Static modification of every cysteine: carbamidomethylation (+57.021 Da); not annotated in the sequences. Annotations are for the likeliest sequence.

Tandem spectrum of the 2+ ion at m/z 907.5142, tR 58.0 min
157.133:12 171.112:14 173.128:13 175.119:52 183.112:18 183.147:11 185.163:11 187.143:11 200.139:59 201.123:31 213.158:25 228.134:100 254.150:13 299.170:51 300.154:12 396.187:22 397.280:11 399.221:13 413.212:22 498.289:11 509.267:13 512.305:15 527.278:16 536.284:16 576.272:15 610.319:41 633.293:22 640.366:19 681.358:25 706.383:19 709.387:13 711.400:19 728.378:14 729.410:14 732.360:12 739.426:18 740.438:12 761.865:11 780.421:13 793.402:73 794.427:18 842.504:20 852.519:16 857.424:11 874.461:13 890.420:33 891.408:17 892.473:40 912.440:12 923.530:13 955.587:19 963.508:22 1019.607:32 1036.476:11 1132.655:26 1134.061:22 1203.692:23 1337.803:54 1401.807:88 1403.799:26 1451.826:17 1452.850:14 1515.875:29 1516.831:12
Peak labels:
| m/z | ion |
|---|---|
| 175.119 | y1 |
| 536.284 | y4 |
| 706.383 | y6 |
| 1019.607 | y9 |
| 1132.655 | y10 |
| 1203.692 | y11 |
| 1401.807 | y13 |
| 1515.875 | y14 |
| 228.134 | b2 |
| 299.170 | b3 |
| 413.212 | b4 |
| 842.504 | y8-64 |
| 955.587 | y9-64 |
| 1337.803 | y13-64 |
| 396.187 | b4-17 |
| 200.139 | a2 |
Ranking: {"NLANPTALLLSAVTM(+15.99)LR": "confident"}
Elemental formula: C79H140N22O24S | Monoisotopic mass: 1813.0132 Da | Mass error: +0.4 ppm | Explained intensity: 42%

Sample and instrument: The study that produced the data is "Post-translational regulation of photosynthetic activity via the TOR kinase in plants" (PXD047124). Taxon: Nicotiana benthamiana. Conditions of this sample: material: leaf; treatment: biotin labelling; time: 30 min; extract: streptavidin enrichment of biotinylated proteins. The proteins were cleaved with trypsin. The instrument in this experiment was Q Exactive; ions were fragmented by HCD.